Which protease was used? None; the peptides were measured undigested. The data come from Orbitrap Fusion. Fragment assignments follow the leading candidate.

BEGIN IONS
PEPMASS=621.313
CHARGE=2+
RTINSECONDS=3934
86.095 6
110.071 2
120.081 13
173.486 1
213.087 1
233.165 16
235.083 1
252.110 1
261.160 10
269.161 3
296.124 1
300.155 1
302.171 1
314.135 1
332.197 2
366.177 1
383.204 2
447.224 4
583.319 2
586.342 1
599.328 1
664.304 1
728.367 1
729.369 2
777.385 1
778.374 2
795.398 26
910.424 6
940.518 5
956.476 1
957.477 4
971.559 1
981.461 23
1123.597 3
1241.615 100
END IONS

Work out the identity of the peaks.
mz,ion
269.161,y2 +HL
383.204,y3 +N
583.319,y5 +TV
795.398,y7 +PD
910.424,y8 +D
981.461,y9 +A
261.160,b2 +FL
332.197,b3 +A
447.224,b4 +D
366.177,y3-17
777.385,y7-18
778.374,y7-17
233.165,a2
1241.615,precursor
213.087,int DP
252.110,int NH
296.124,int PDT-18
300.155,int LAD
314.135,int PDT
664.304,int PDTVNH
86.095,L/I immonium
110.071,H immonium
120.081,F immonium

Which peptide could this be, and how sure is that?
FLADPDTVNHL
Reliability: 0.99